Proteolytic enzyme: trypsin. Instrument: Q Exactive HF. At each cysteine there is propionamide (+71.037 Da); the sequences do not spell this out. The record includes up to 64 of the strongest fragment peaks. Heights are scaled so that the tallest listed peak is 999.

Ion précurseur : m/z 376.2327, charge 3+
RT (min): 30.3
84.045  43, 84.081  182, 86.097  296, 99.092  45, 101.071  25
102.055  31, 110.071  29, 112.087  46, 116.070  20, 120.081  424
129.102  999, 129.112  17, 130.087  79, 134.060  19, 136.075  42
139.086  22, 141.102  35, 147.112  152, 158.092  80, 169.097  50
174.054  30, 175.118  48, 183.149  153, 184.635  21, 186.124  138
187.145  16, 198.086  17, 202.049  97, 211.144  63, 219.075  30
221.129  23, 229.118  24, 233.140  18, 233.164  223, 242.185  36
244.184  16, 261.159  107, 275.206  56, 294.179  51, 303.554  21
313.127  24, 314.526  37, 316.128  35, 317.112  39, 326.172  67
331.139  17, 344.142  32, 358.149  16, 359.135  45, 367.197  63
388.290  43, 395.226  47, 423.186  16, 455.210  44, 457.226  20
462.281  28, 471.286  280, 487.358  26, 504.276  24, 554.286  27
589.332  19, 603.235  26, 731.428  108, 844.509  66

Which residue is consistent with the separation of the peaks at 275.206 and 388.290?
The distance between the peaks is 113.084, which fits the residue mass of leucine or isoleucine (L/I), 113.084.

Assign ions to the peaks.
147.112 -> y1; 275.206 -> y2; 388.290 -> y3; 487.358 -> y4; 244.184 -> y4^2; 731.428 -> y6; 844.509 -> y7; 471.286 -> y8^2; 314.526 -> y8^3; 186.124 -> b2; 129.102 -> y1-H2O; 130.087 -> y1-NH3; 462.281 -> y8-H2O^2; 169.097 -> b2-NH3; 326.172 -> int. PLD; 344.142 -> int. DEV; 455.210 -> int. PLDE; 457.226 -> int. LDEV; 84.045 -> imm(E-H2O); 84.081 -> imm(K-NH3); 86.097 -> imm(L/I); 102.055 -> imm(E)

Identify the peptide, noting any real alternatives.
GKPLDEVLKK (confidence 0.99)